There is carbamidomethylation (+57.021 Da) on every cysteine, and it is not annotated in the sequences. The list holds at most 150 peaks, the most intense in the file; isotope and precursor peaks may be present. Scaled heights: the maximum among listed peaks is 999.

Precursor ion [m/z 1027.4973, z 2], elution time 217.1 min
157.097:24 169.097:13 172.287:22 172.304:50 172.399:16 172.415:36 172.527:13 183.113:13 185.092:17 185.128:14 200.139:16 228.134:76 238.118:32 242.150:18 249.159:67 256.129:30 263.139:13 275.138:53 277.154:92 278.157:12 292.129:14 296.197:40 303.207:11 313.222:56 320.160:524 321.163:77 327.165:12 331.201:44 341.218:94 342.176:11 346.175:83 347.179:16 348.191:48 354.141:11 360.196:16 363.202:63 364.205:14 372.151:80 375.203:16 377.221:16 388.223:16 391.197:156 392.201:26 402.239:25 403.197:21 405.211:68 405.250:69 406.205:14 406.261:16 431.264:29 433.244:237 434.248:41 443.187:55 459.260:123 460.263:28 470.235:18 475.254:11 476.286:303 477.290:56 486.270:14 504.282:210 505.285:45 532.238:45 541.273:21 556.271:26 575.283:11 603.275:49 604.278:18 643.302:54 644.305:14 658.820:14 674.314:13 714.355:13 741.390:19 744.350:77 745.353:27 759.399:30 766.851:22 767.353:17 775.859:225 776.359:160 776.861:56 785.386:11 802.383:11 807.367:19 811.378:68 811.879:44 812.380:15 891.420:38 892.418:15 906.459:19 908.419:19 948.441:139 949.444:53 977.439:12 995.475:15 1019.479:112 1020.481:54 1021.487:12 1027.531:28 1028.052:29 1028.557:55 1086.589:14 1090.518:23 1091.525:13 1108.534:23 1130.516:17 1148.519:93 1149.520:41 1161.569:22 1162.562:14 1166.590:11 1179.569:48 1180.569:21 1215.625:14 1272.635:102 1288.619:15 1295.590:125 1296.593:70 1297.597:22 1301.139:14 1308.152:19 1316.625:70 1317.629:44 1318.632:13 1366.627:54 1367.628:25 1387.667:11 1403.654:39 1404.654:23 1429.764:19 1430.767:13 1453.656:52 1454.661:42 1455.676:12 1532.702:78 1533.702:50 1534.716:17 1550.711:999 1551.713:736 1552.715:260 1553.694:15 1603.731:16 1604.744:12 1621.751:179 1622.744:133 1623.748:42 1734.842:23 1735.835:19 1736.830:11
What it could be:
1) GVYLAPSAFEAGFTSLAHSE, 99%
PTMs: none
Formula: C94H136N22O30
Mass error: +0.4 ppm
Bonds covered: 16 of 19
Termini: one end was not made by the enzyme
Fragment assignments:
y15: 1550.71
y15 isotope: 1551.71
b3: 320.16
a5: 476.29
y15 2nd isotope: 1552.72
b4: 433.24
y15²⁺: 775.86
b5: 504.28
y16: 1621.75
y15²⁺ isotope: 776.36
y9: 948.44
y16 isotope: 1622.74
y12: 1295.59
y10: 1019.48
y11: 1148.52
internal-YL: 277.15
y3: 372.15
y15-H2O: 1532.70
b3 isotope: 321.16
y7: 744.35
y12 isotope: 1296.59
a4: 405.25
y16²⁺: 811.38
internal-YL-CO: 249.16
y15²⁺ 2nd isotope: 776.86
a5 isotope: 477.29
y4: 443.19
y13: 1366.63
y6: 643.30
y10 isotope: 1020.48
y9 isotope: 949.44
y14: 1453.66
y15-H2O isotope: 1533.70
internal-PSAFEA: 603.28
internal-YLA: 348.19
internal-PSAFE: 532.24
b5 isotope: 505.29
y16²⁺ isotope: 811.88
y16 2nd isotope: 1623.75
y14 isotope: 1454.66
b4 isotope: 434.25
y11 isotope: 1149.52
y8: 891.42
internal-APS-H2O: 238.12
internal-APS: 256.13
b8: 759.40
y7 isotope: 745.35
y5: 556.27
y13 isotope: 1367.63
b2: 157.10
y17: 1734.84
y12 2nd isotope: 1297.60
y15-H2O²⁺: 766.85
internal-PSAF: 403.20
y17 isotope: 1735.84
b8-H2O: 741.39
internal-PSAFEA isotope: 604.28
y15-H2O²⁺ isotope: 767.35
y15-H2O 2nd isotope: 1534.72
internal-PS: 185.09
y11-H2O: 1130.52
y16-H2O: 1603.73
y16²⁺ 2nd isotope: 812.38
y8 isotope: 892.42
internal-LA: 185.13
y6 isotope: 644.31
b5-H2O: 486.27
internal-AP: 169.10
internal-VY: 263.14
y10 2nd isotope: 1021.49
y14 2nd isotope: 1455.68
internal-YL isotope: 278.16
internal-APSA: 327.17
y16-H2O isotope: 1604.74
y17 2nd isotope: 1736.83
y3-H2O: 354.14

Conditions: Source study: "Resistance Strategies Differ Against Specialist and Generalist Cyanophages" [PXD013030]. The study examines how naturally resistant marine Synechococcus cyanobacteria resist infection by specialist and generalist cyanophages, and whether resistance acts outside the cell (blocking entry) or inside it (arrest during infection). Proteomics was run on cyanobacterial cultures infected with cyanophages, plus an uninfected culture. The peptides come from proteins digested with trypsin. Fragment spectra were generated by HCD and measured on Q Exactive.